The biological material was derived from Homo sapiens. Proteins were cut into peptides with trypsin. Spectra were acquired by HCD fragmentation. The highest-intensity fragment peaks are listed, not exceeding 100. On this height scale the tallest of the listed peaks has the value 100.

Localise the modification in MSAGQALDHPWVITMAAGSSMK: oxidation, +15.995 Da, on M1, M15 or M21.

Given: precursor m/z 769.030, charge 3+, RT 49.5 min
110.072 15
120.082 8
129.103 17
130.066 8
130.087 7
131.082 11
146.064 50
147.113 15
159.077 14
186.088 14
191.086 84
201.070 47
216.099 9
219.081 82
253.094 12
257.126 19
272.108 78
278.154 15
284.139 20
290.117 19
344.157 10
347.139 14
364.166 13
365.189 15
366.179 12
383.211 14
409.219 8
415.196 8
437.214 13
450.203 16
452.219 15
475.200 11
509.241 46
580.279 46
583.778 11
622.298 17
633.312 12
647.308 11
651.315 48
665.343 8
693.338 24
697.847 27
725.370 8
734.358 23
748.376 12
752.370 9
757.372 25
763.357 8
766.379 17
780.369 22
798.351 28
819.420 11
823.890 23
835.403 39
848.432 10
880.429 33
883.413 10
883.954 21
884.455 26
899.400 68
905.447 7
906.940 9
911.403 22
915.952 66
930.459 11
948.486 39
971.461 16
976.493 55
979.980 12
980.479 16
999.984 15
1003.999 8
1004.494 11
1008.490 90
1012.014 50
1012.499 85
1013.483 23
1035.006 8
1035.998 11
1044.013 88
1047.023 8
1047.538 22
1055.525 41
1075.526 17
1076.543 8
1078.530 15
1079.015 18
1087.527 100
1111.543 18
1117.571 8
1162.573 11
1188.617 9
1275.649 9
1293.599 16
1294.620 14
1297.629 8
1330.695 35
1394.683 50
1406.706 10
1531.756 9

Site assignment: M15 (MSAGQALDHPWVITM(ox)AAGSSMK). The ion evidence from y5+ at 509.241, y6+ at 580.279 and y7+ at 651.315 matches a modified M15 and not a modification on M21. The modification must be on M15, not on M1, to fit y19++ at 1008.490, y20++ at 1044.013 and y21++ at 1087.527.

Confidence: 99%
Peak labels: 1087.527 (y21++), 1008.490 (y19++), 1044.013 (y20++), 191.086 (a2+), 219.081 (b2+), 272.108 (b3-H2O+), 899.400 (y9+), 915.952 (y17++), 976.493 (y19-CH4SO++), 1394.683 (y13+), 1012.014 (y20-CH4SO++), 651.315 (y7+), 201.070 (b2-H2O+), 580.279 (y6+), 509.241 (y5+), 1055.525 (y21-CH4SO++), 835.403 (y9-CH4SO+), 948.486 (y10-CH4SO+), 1330.695 (y13-CH4SO+), 880.429 (y16++), 798.351 (y8+), 697.847 (y13++), 884.455 (y17-CH4SO++ iso1), 757.372 (y14-H2O++), 734.358 (y8-CH4SO+), 823.890 (y15++), 911.403 (b9+), 883.954 (y17-CH4SO++), 284.139 (internal PW), 290.117 (b3+), 257.126 (internal AGQ), 1111.543 (y11+), 1079.015 (y21-NH3++), 766.379 (y14++), 129.103 (y1-H2O+), 450.203 (y9++), 980.479 (y18++ iso1), 1293.599 (b12+), 971.461 (y18-NH3++), 1078.530 (y21-H2O++), 365.189 (y3+), 999.984 (y19-NH3++), 452.219 (y4+), 278.154 (y2+), 110.072 (immonium H), 147.113 (y1+), 383.211 (internal PWV), 347.139 (b4+), 159.077 (internal SA), 186.088 (internal GQ), 437.214 (internal ALDH), 366.179 (internal LDH), 979.980 (y18++), 253.094 (internal DH), 647.308 (b12++), 131.082 (internal SA-CO), 475.200 (b5+), 883.413 (a9+), 848.432 (y16-CH4SO++), 1406.706 (b13+), 344.157 (internal SAGQ), 906.940 (y17-H2O++), 1531.756 (y14+), 216.099 (internal SAG), 1297.629 (y12+), 763.357 (precursor-NH3+++), 1035.006 (y20-H2O++), 130.087 (y1-NH3+)